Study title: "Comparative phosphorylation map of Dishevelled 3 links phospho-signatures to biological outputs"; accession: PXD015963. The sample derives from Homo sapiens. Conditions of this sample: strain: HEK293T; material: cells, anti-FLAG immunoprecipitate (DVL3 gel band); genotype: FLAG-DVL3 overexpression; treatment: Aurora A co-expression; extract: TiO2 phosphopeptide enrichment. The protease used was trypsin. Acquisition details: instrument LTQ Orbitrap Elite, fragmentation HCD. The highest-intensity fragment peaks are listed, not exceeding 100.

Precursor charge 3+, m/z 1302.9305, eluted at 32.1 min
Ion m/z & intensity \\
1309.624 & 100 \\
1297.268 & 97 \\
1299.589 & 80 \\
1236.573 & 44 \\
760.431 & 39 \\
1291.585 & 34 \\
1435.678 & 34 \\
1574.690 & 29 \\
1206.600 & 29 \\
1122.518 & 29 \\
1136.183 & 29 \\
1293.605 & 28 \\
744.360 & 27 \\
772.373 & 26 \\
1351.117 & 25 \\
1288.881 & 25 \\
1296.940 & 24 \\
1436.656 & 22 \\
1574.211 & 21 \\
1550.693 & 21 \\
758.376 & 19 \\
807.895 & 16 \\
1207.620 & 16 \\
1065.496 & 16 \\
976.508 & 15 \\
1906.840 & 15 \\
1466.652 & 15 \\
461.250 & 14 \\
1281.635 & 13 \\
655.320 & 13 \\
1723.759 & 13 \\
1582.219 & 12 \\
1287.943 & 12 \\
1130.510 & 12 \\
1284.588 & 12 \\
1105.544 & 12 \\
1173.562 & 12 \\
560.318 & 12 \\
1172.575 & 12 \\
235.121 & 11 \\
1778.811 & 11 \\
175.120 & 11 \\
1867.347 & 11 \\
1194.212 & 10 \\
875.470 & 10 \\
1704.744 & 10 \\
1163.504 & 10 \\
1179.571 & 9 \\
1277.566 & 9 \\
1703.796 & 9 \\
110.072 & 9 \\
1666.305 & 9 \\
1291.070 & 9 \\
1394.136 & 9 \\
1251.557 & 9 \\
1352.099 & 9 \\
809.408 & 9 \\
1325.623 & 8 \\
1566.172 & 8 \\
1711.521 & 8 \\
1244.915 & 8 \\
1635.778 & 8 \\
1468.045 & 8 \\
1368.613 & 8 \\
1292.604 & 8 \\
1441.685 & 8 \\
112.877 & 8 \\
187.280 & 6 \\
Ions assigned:
m/z 1309.624: b13
m/z 1297.268: precursor-NH3+++
m/z 1299.589: y25++
m/z 1236.573: b25++
m/z 760.431: y7
m/z 1435.678: y13
m/z 1206.600: y11
m/z 1122.518: b23++
m/z 1293.605: b26++
m/z 744.360: b8
m/z 772.373: b15++
m/z 1351.117: b27++
m/z 1296.940: precursor-H2O+++
m/z 1574.211: b31++
m/z 1550.693: y14
m/z 807.895: b16++
m/z 1065.496: b22++
m/z 976.508: y9
m/z 1906.840: y17
m/z 461.250: y4
m/z 1281.635: a13
m/z 655.320: b13++
m/z 1723.759: b34++
m/z 1582.219: y30++
m/z 1284.588: b26-H2O++
m/z 1105.544: y10
m/z 560.318: y5
m/z 1172.575: b12
m/z 235.121: int(HP)
m/z 175.120: y1
m/z 875.470: y8
m/z 1703.796: y32++
m/z 110.072: imm(H)
m/z 1291.070: y25-NH3++
m/z 1292.604: b13-NH3
Proposed peptide: TGGIGDSRPPSFHPHAGGGSQENLDNDTETDSLVSAQR, probability 99%
Elemental formula: C160H248N52O63; Monoisotopic mass: 3905.7801 Da; Backbone bonds with an ion: 20 of 37; From protein: Segment polarity protein dishevelled homolog DVL-3 (DVL3, Q92997); Residues: 106-143; Taxon: Homo sapiens; Neutral mass: 3905.770 Da; Residues whose order the peaks leave open: T1-D6, S7-R8, P9-F12, P14-H15, G17-Q21, S32-L33, S35-Q37